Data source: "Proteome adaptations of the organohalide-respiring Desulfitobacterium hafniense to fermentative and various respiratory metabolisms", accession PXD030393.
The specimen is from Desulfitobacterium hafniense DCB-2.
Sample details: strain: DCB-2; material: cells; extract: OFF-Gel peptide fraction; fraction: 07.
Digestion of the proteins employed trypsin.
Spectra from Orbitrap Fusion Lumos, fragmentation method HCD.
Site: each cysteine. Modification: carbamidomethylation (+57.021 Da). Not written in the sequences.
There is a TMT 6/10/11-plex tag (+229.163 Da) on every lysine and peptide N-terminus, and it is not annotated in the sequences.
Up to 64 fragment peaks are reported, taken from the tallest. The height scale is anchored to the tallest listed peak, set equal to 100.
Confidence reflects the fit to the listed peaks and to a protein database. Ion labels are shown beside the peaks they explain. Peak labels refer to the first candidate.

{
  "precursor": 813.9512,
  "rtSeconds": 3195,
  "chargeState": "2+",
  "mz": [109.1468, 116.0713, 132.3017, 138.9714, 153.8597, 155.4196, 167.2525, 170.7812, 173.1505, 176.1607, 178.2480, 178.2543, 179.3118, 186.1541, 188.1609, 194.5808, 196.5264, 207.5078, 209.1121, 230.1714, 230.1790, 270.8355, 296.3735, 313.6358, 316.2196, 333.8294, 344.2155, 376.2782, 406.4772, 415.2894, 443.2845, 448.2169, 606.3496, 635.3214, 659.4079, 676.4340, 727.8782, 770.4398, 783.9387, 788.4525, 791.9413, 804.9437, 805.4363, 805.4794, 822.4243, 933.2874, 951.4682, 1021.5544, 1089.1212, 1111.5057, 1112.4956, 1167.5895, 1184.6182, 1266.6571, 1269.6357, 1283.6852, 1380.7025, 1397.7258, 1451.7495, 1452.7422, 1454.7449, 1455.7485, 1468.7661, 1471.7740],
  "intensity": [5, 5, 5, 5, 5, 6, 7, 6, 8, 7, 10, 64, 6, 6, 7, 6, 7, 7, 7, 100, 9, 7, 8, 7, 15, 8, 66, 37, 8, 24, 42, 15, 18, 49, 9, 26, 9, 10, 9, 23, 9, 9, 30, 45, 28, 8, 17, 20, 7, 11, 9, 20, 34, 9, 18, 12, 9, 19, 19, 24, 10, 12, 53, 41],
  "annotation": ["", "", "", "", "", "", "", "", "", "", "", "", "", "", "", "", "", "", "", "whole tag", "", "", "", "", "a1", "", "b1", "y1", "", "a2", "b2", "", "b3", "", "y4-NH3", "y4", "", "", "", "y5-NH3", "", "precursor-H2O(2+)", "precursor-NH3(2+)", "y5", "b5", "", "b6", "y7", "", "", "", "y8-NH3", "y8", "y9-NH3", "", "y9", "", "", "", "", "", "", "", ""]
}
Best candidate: NVYTDESGRK, confident
Elemental formula: C64[13C]8H117N17[15N]2O23; Matched intensity: 51%; Bonds covered: 6 of 9; From protein: Band 7 protein (Dhaf_3314, B8G2I2); Position in protein: 46-55; Protein's organism: Desulfitobacterium hafniense; Neutral mass: 1625.888 Da; Residues the ladder does not order: T4-D5, S7-R9